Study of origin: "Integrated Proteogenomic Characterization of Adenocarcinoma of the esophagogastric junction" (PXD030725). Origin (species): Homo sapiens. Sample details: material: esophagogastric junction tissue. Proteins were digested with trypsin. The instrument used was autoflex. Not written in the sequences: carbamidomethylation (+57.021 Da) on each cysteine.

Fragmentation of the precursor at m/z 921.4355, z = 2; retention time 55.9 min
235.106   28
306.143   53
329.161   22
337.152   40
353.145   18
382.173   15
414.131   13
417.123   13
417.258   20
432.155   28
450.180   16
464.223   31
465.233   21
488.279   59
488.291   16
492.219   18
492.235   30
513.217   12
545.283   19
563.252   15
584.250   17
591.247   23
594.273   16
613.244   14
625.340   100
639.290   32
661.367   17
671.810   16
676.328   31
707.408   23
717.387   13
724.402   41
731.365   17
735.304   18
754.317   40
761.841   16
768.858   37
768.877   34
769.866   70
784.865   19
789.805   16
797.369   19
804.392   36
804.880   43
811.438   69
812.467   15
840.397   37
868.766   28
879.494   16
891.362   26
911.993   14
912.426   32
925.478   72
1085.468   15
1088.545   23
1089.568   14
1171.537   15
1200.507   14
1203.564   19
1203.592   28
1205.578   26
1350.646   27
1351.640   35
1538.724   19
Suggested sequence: YAAWFDYNSVHAIER (very high, 99%)
PTMs: none | Monoisotopic mass: 1840.8533 Da | Precursor error: +1.7 ppm | Cleavages seen: 11 of 14 | Protein match: SWI/SNF complex subunit SMARCC2 (SMARCC2, Q8TAQ2) | Location: 429-443 | Organism: Homo sapiens | Residues the ladder does not order: Y1-A2, A12-I13, E14-R15
Annotation: 488.279 -> y4; 625.340 -> y5; 724.402 -> y6; 811.438 -> y7; 925.478 -> y8; 1088.545 -> y9; 1203.564 -> y10; 1350.646 -> y11; 768.858 -> y12(2+); 804.392 -> y13(2+); 235.106 -> b2; 306.143 -> b3; 492.219 -> b4; 639.290 -> b5; 754.317 -> b6; 1538.724 -> b13; 769.866 -> b13(2+); 1200.507 -> b10-NH3; 464.223 -> a4; 912.426 -> precursor-H2O(2+); 329.161 -> int AAW; 1351.640 -> y11 M+1